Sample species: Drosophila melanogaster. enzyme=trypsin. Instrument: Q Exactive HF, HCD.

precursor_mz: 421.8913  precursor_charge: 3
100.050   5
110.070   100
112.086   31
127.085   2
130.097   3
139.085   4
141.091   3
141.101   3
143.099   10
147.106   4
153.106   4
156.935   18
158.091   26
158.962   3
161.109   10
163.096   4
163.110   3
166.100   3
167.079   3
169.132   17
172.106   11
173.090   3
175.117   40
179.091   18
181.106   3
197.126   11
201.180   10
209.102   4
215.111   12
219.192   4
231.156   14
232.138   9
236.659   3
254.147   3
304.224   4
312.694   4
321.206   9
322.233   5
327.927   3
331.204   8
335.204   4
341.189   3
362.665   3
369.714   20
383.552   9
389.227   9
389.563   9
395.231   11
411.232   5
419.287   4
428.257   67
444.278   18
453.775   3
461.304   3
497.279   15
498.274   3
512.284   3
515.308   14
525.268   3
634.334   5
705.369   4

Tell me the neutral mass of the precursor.
From (m/z − 1.00728) × 3 we get 1262.652 Da.

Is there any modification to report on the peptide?
Yes, this peptide carries an iTRAQ 8-plex tag on the N-terminus and phosphorylation on S4.

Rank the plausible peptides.
[+304.2054]-RAHS[+79.9663]PVGR - 99%

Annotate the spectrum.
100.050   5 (unknown)
110.070   100 (immonium H)
112.086   31 (immonium R-NH3)
127.085   2 (unknown)
130.097   3 (unknown)
139.085   4 (unknown)
141.091   3 (unknown)
141.101   3 (unknown)
143.099   10 (unknown)
147.106   4 (unknown)
153.106   4 (unknown)
156.935   18 (unknown)
158.091   26 (y_1-NH3)
158.962   3 (unknown)
161.109   10 (unknown)
163.096   4 (unknown)
163.110   3 (unknown)
166.100   3 (unknown)
167.079   3 (unknown)
169.132   17 (internal PV-CO)
172.106   11 (unknown)
173.090   3 (unknown)
175.117   40 (y_1)
179.091   18 (unknown)
181.106   3 (internal AH-CO)
197.126   11 (internal PV)
201.180   10 (unknown)
209.102   4 (internal AH)
215.111   12 (y_2-NH3)
219.192   4 (unknown)
231.156   14 (b_1²⁺)
232.138   9 (y_2)
236.659   3 (unknown)
254.147   3 (internal PVG)
304.224   4 (unknown)
312.694   4 (unknown)
321.206   9 (unknown)
322.233   5 (unknown)
327.927   3 (unknown)
331.204   8 (y_3)
335.204   4 (b_3²⁺)
341.189   3 (unknown)
362.665   3 (unknown)
369.714   20 (b_4-H3PO4²⁺)
383.552   9 (unknown)
389.227   9 (parent-H3PO4³⁺)
389.563   9 (parent-H3PO4³⁺ M+1)
395.231   11 (unknown)
411.232   5 (y_4-NH3)
419.287   4 (unknown)
428.257   67 (y_4)
444.278   18 (unknown)
453.775   3 (unknown)
461.304   3 (b_1)
497.279   15 (y_5-H3PO4)
498.274   3 (unknown)
512.284   3 (unknown)
515.308   14 (unknown)
525.268   3 (unknown)
634.334   5 (y_6-H3PO4)
705.369   4 (y_7-H3PO4)